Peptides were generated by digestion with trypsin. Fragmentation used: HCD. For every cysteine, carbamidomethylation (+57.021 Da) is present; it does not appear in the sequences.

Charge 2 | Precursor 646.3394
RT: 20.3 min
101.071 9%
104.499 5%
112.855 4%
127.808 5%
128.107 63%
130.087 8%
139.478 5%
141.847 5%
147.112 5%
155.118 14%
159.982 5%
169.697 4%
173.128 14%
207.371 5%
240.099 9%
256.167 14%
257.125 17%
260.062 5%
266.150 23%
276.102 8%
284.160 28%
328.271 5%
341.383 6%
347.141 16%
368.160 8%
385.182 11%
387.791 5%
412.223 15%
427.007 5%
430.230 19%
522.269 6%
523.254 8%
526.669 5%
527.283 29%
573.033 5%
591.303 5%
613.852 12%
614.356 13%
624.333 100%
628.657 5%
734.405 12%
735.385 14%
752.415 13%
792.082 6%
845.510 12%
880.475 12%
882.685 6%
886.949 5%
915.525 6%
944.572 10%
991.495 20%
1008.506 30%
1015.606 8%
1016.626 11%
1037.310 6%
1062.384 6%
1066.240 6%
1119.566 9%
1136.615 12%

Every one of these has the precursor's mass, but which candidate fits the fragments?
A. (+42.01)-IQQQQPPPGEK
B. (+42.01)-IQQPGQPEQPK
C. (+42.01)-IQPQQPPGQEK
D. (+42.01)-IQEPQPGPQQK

Best fit: A

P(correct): 90%
Assigned peaks: 101.071: imm Q, 128.107: a1, 130.087: y1-NH3, 147.112: y1, 256.167: a2, 257.125: int(QQ), 266.150: b2-H2O, 284.160: b2, 385.182: int(QQQ), 412.223: b3, 430.230: y4, 522.269: b4-H2O, 523.254: b4-NH3, 527.283: y5, 624.333: y6, 1008.506: y9